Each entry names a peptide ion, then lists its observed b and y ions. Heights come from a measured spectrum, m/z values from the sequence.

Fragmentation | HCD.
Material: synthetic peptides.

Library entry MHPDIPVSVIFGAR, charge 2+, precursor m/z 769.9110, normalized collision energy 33
175.119, 4 <y_1>;
269.107, 100 <b_2>;
303.178, 1 <y_3>;
366.159, 1 <b_3>;
450.246, 2 <y_4>;
473.279, 3 <y_9^2>;
481.186, 5 <b_4>;
563.330, 2 <y_5>;
594.270, 4 <b_5>;
635.861, 2 <y_12^2>;
662.398, 1 <y_6>;
704.391, 3 <y_13^2>;
749.430, 4 <y_7>;
848.499, 2 <y_8>;
945.552, 38 <y_9>;
1058.636, 16 <y_10>;
1173.663, 4 <y_11>;
1270.715, 73 <y_12>

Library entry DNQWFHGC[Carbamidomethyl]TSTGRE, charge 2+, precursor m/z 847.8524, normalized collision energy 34
148.060, 3 <y_1>;
230.077, 26 <b_2>;
304.162, 7 <y_2>;
358.136, 62 <b_3>;
361.183, 8 <y_3>;
462.231, 8 <y_4>;
502.714, 37 <y_9^2>;
544.215, 23 <b_4>;
549.263, 10 <y_5>;
576.249, 11 <y_10^2>;
650.310, 13 <y_6>;
669.288, 11 <y_11^2>;
691.283, 7 <b_5>;
733.318, 2 <y_12^2>;
790.339, 4 <y_13^2>;
810.341, 16 <y_7>;
828.342, 7 <b_6>;
867.362, 100 <y_8>;
885.364, 2 <b_7>;
1004.421, 76 <y_9>;
1045.395, 2 <b_8>;
1151.490, 43 <y_10>;
1337.569, 14 <y_11>

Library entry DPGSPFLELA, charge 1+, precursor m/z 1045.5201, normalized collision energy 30
270.108, 17 <b_3>;
357.140, 41 <b_4>;
454.193, 18 <b_5>;
601.262, 53 <b_6>;
689.387, 58 <y_6>;
714.346, 79 <b_7>;
843.388, 100 <b_8>;
930.493, 16 <y_9>;
956.472, 33 <b_9>

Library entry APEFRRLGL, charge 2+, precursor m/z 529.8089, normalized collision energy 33
169.097, 20 <b_2>;
189.123, 10 <y_2>;
379.209, 30 <b_6^2>;
381.243, 100 <y_6^2>;
458.309, 10 <y_4>;
464.262, 10 <b_8^2>;
494.290, 30 <y_8^2>

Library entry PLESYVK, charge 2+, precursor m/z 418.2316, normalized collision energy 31
147.113, 83 <y_1>;
211.144, 47 <b_2>;
246.181, 51 <y_2>;
340.187, 36 <b_3>;
409.245, 12 <y_3>;
427.219, 26 <b_4>;
496.277, 41 <y_4>;
590.282, 10 <b_5>;
625.319, 83 <y_5>;
738.403, 100 <y_6>

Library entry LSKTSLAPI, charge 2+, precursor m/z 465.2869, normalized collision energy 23
132.102, 2 <y_1>;
201.123, 3 <b_2>;
229.155, 100 <y_2>;
300.192, 6 <y_3>;
351.213, 2 <b_7^2>;
399.740, 6 <b_8^2>;
630.382, 5 <b_6>;
701.419, 62 <b_7>;
729.451, 6 <y_7>;
798.472, 1 <b_8>;
816.483, 7 <y_8>

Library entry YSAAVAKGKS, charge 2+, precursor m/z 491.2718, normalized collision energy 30
106.050, 4 <y_1>;
251.103, 72 <b_2>;
291.166, 10 <y_3>;
322.140, 24 <b_3>;
330.706, 10 <y_7^2>;
366.224, 49 <y_8^2>;
393.177, 27 <b_4>;
409.740, 43 <y_9^2>;
419.261, 20 <y_4>;
438.751, 7 <b_9^2>;
490.298, 64 <y_5>;
589.367, 56 <y_6>;
660.404, 68 <y_7>;
731.441, 100 <y_8>;
818.473, 65 <y_9>

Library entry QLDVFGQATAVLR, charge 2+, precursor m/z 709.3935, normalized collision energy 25
242.150, 19 <b_2>;
288.203, 11 <y_2>;
357.177, 21 <b_3>;
387.271, 6 <y_3>;
456.245, 19 <b_4>;
458.309, 9 <y_4>;
481.775, 6 <y_9^2>;
531.309, 2 <y_10^2>;
559.356, 15 <y_5>;
603.314, 9 <b_5>;
630.393, 28 <y_6>;
660.335, 3 <b_6>;
758.452, 15 <y_7>;
788.394, 3 <b_7>;
815.473, 100 <y_8>;
859.431, 2 <b_8>;
962.542, 100 <y_9>;
1061.610, 16 <y_10>;
1176.637, 53 <y_11>;
1289.721, 3 <y_12>

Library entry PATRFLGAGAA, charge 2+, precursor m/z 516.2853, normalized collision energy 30
161.092, 32 <y_2>;
169.097, 5 <b_2>;
218.114, 14 <y_3>;
289.151, 4 <y_4>;
343.703, 1 <b_6^2>;
346.172, 5 <y_5>;
372.214, 10 <b_7^2>;
407.732, 13 <b_8^2>;
426.246, 5 <b_4>;
436.243, 57 <b_9^2>;
459.256, 3 <y_6>;
471.761, 17 <b_10^2>;
573.314, 6 <b_5>;
686.398, 24 <b_6>;
743.420, 23 <b_7>;
762.426, 2 <y_8>;
814.457, 36 <b_8>;
863.473, 14 <y_9>;
871.478, 100 <b_9>;
942.516, 16 <b_10>